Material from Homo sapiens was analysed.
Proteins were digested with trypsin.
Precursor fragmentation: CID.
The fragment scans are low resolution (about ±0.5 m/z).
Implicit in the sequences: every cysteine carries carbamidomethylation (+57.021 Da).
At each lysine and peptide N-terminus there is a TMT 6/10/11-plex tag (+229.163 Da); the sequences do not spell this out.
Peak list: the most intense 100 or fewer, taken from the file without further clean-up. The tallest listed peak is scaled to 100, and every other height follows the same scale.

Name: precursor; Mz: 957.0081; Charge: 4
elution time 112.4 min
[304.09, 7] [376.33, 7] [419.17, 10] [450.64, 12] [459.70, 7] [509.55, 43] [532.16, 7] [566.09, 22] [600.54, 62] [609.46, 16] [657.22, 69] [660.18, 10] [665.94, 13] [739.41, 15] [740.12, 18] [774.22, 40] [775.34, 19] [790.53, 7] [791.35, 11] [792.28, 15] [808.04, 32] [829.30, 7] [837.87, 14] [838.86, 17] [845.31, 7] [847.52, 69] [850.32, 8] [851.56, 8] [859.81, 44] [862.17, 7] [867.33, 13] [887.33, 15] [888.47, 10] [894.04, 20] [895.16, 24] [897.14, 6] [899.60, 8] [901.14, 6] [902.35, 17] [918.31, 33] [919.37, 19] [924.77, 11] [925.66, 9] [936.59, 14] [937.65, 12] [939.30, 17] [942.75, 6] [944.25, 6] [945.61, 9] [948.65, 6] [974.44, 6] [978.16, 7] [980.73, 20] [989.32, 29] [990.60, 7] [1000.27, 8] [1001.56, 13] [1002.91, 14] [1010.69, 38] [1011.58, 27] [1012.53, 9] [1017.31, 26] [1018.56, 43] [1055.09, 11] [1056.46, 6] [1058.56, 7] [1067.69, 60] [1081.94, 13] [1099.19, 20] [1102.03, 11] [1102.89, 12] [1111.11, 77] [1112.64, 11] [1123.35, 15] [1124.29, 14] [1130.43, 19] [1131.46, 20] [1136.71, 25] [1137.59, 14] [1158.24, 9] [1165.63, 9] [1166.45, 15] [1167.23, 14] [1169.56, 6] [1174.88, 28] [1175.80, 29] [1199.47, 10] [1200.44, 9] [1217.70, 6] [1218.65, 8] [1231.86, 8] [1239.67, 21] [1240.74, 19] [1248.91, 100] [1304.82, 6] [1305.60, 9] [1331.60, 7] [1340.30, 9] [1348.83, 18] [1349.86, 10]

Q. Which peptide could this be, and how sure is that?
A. SITNDSAVLSLFQSINGMHPQLLELLNQLDER (99%)

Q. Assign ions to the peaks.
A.
859.81: y(14)²⁺
774.22: y(6)
1010.69: y(17)²⁺
918.31: b(7)
1017.31: b(8)
919.37: b(7)+i
1130.43: b(9)
775.34: y(6)+i
1348.83: b(23)²⁺
887.33: y(7)
660.18: y(5)
888.47: y(7)+i
419.17: y(3)
1199.47: b(10)-H2O
1200.44: b(10)-H2O+i
829.30: b(6)-H2O
304.09: y(2)
532.16: y(4)
1304.82: y(22)²⁺
1217.70: b(10)